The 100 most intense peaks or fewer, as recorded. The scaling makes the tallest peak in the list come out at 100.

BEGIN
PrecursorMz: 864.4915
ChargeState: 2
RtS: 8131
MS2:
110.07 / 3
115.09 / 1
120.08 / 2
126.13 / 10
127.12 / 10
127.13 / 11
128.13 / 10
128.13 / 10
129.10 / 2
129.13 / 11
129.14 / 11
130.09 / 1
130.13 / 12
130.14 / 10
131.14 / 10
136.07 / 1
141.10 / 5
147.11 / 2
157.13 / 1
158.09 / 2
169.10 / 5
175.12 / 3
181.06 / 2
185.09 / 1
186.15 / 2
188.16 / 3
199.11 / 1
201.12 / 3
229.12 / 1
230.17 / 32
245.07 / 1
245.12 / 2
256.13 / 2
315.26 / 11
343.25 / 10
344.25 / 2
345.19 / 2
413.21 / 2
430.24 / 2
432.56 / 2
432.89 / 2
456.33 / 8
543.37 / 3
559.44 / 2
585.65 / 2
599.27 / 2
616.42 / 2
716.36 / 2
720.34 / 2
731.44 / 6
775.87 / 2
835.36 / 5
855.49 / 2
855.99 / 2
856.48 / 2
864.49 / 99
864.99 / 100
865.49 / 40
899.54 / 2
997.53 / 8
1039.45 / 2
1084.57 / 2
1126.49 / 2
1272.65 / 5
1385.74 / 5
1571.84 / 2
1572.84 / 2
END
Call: [+229.1629]-LLSTSPALQGTPASR
Confidence: 99%
Modifications: a TMT 6/10/11-plex tag on the N-terminus; Molecular formula: C72[13C]4H131N20[15N]O24; Monoisotopic mass: 1726.9780 Da; Matched intensity: 90%; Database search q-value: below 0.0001; Order taken from the database: P6-A7, Q9-T11, P12-S14
Fragment matches: [(126.13, "reporter"), (127.12, "reporter"), (127.13, "reporter"), (128.13, "reporter"), (128.13, "reporter"), (129.13, "reporter"), (129.14, "reporter"), (130.13, "reporter"), (130.14, "reporter"), (131.14, "reporter"), (141.10, "internal PA-CO"), (158.09, "y1-NH3"), (169.10, "internal PA"), (175.12, "y1"), (185.09, "internal SP"), (199.11, "internal TP"), (201.12, "internal LS"), (230.17, "cleaved tag"), (245.12, "y2-NH3"), (256.13, "internal SPA"), (315.26, "a1"), (343.25, "b1"), (344.25, "b1+i"), (413.21, "y4-NH3"), (430.24, "y4"), (456.33, "b2"), (543.37, "b3"), (716.36, "y7"), (731.44, "b5"), (855.49, "precursor-H2O²⁺"), (855.99, "precursor-H2O²⁺+i"), (864.49, "precursor²⁺"), (864.99, "precursor²⁺+i"), (865.49, "precursor²⁺+2i"), (899.54, "b7"), (997.53, "y10"), (1084.57, "y11"), (1272.65, "y13"), (1385.74, "y14")]

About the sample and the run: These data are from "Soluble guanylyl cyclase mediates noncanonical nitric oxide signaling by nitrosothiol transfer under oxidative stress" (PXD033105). Organisms in this study: Mus musculus and Rattus norvegicus. The peptides result from digestion with trypsin. MS used: Q Exactive HF.